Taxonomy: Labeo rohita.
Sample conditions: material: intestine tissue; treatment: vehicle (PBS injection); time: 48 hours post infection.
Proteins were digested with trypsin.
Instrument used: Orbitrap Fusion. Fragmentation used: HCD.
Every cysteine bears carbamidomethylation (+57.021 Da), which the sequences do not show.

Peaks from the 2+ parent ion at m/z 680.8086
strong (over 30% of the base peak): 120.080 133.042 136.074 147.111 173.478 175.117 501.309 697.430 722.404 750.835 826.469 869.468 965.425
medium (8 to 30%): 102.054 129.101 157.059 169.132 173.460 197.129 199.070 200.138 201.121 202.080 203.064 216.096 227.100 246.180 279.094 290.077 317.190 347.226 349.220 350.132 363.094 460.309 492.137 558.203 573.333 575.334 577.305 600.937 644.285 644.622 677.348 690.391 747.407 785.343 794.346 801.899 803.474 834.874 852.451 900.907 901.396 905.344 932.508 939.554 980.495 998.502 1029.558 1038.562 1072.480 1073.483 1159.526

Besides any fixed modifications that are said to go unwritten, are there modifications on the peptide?
No, none to report.

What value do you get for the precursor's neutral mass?
1359.603 Da [(m/z − 1.00728) × 2].

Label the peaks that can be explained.
y1+ at 147.11; y2+ at 246.18; y3+ at 347.23; y4+ at 460.31; y5+ at 575.33; y6+ at 722.40; y7+ at 869.47; y8+ at 998.50; b2+ at 203.06; b3+ at 363.09; b4+ at 492.14; y1-H2O+ at 129.10; y7-NH3+ at 852.45; y8-H2O+ at 980.50; imm E at 102.05; imm F at 120.08; imm C(cam) at 133.04

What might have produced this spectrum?
SDCEFFDLTVK
Estimated confidence: almost certain, 99%

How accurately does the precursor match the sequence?
Error in ppm: +0.7 (calculated m/z 680.8081).

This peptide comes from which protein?
Anaphylatoxin-like domain-containing protein (H4Q32_028733, A0ABQ8N1G1), residues 581 to 591 (shared; other genes: 1).

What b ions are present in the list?
b2, b3 and b4.